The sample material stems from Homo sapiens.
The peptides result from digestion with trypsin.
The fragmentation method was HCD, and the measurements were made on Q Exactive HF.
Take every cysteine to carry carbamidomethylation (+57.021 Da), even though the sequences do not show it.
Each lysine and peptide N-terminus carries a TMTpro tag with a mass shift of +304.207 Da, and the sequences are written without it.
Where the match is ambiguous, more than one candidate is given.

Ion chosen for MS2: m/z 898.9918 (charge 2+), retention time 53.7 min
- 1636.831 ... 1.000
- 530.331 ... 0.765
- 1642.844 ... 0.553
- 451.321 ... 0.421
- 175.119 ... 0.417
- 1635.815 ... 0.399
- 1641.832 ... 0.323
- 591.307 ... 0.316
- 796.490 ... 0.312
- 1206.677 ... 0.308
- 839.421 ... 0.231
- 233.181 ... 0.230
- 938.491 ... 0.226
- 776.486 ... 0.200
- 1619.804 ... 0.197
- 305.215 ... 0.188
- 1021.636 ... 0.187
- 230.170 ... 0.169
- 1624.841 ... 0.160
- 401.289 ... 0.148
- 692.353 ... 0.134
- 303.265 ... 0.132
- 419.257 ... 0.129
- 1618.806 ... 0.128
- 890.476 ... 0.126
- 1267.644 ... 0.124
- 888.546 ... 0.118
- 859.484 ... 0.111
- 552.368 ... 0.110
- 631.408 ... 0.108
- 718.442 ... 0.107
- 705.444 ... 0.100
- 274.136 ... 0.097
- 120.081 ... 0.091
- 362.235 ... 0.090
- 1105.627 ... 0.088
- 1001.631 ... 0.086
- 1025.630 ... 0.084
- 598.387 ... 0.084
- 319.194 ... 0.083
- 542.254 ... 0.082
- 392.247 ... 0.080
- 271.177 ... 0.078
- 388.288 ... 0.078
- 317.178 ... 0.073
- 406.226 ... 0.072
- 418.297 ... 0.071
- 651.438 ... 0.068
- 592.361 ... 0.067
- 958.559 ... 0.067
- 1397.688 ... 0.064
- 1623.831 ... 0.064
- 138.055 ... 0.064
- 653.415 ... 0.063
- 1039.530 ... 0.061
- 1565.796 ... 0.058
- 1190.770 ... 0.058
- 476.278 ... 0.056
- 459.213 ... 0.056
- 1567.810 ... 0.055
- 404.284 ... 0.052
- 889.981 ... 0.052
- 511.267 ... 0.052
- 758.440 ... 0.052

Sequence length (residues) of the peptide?
Residue count: 13.

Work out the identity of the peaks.
imm F 120.081
y1 175.119
y2-NH3 271.177
tag ion 305.215
b1 362.235
y3 401.289
b2 476.278
y4 530.331
b3 591.307
b4 692.353
y6 758.440
b5 839.421
y7 859.484
prec-H2O++ 889.981
prec-NH3++ 890.476
b6 938.491
y8 958.559
b7 1039.530
y9 1105.627
y10 1206.677
b9 1267.644

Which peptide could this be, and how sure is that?
GNDTFVTLDEILR (almost certain, 99%)